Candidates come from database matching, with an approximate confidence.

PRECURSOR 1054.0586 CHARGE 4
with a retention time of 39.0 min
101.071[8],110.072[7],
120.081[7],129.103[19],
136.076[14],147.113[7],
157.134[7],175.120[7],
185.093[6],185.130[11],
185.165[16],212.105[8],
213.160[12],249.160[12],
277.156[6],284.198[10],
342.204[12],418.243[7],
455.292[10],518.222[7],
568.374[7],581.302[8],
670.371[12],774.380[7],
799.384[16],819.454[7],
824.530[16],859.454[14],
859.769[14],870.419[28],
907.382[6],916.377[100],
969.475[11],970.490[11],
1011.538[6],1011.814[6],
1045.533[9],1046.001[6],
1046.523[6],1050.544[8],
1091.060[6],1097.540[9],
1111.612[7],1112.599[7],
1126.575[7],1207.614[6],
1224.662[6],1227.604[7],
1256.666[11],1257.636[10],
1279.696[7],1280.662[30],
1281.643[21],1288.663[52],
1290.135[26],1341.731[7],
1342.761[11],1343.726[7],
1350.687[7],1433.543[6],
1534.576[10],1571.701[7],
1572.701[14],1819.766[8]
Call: ALVMKPIETQLDAQVPNLAFAEENIAIKDDLM(+15.99)GRDSLK, 60%
Identified fragments:
101.071[8] = Imm-Q,110.072[7] = n/a,
120.081[7] = Imm-F,129.103[19] = y1-H2O+,
136.076[14] = n/a,147.113[7] = y1+,
157.134[7] = a2+,175.120[7] = n/a,
185.093[6] = n/a,185.130[11] = b2+,
185.165[16] = n/a,212.105[8] = n/a,
213.160[12] = n/a,249.160[12] = n/a,
277.156[6] = n/a,284.198[10] = b3+,
342.204[12] = n/a,418.243[7] = n/a,
455.292[10] = n/a,518.222[7] = n/a,
568.374[7] = n/a,581.302[8] = n/a,
670.371[12] = b12++,774.380[7] = n/a,
799.384[16] = n/a,819.454[7] = b15++,
824.530[16] = n/a,859.454[14] = y23+++,
859.769[14] = n/a,870.419[28] = n/a,
907.382[6] = n/a,916.377[100] = n/a,
969.475[11] = n/a,970.490[11] = n/a,
1011.538[6] = n/a,1011.814[6] = n/a,
1045.533[9] = n/a,1046.001[6] = n/a,
1046.523[6] = n/a,1050.544[8] = y9+,
1091.060[6] = y19++,1097.540[9] = n/a,
1111.612[7] = b10+,1112.599[7] = n/a,
1126.575[7] = y20++,1207.614[6] = n/a,
1224.662[6] = n/a,1227.604[7] = n/a,
1256.666[11] = y23-CH4SO++,1257.636[10] = n/a,
1279.696[7] = n/a,1280.662[30] = n/a,
1281.643[21] = n/a,1288.663[52] = y23++,
1290.135[26] = n/a,1341.731[7] = n/a,
1342.761[11] = n/a,1343.726[7] = n/a,
1350.687[7] = n/a,1433.543[6] = n/a,
1534.576[10] = n/a,1571.701[7] = n/a,
1572.701[14] = n/a,1819.766[8] = n/a

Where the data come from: The study covers Nitratidesulfovibrio vulgaris str. Hildenborough and Methanococcus maripaludis S2. The sample: material: whole cells; medium: CCMA medium, anaerobic, 37 °C; time: stationary phase. Peptides were generated by digestion with trypsin. Instrument: Orbitrap Exploris 480, HCD.